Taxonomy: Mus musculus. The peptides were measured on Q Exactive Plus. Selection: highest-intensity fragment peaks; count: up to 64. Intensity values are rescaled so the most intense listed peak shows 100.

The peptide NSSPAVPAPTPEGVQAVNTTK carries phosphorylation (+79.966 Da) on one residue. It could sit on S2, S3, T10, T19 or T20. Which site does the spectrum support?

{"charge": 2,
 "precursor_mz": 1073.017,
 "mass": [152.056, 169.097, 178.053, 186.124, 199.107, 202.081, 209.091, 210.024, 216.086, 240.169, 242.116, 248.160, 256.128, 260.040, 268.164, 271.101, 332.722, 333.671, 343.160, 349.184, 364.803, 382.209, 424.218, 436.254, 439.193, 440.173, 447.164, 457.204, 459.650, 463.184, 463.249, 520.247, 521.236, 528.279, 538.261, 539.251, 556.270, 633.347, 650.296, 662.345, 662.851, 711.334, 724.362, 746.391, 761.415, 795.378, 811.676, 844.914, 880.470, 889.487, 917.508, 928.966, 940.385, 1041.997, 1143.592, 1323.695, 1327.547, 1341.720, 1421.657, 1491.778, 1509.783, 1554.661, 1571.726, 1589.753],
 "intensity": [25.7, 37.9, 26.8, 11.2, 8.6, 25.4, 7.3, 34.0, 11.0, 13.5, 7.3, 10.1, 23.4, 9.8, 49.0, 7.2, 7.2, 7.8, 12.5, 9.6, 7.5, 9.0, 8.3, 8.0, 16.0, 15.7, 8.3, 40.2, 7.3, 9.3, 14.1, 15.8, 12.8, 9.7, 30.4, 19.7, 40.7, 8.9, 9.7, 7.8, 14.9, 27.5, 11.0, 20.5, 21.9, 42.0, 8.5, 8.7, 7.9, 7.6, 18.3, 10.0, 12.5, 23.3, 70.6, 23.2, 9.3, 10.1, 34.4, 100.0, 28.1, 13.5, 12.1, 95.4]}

site: T10 | peptide: NSSPAVPAPT(+79.97)PEGVQAVNTTK. b6+ at 556.270, y15++ at 795.378 and y15+ at 1589.753 can be explained by T10 but not by S3. With the modification on T10 there is a fit to b6+ at 556.270, y15++ at 795.378 and y15+ at 1589.753; with it on S2 there is not. Judged by y7+ at 761.415, y9+ at 917.508 and y11+ at 1143.592, the fit is to T10 and not to T19.

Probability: 99%
Peak annotations:
y15-H3PO4+	1491.778
y15+	1589.753
y11+	1143.592
PAV internal	268.164
y15++	795.378
b6+	556.270
b5+	457.204
PA internal	169.097
y13+	1421.657
b6-H2O+	538.261
y13++	711.334
b2+	202.081
SPA internal	256.128
y13-H3PO4+	1323.695
y7+	761.415
y15-H3PO4++	746.391
b6-NH3+	539.251
y9+	917.508
b5-H2O+	439.193
b5-NH3+	440.173
y4+	463.249
SSPA internal	343.160
y15-H2O+	1571.726
b8+	724.362
y2+	248.160
y18++	928.966
a6+	528.279
y6+	633.347
y16++	844.914
PAPT(+79.97) internal	447.164
PAVPA internal	436.254
y13-H3PO4++	662.345
b3-H2O+	271.101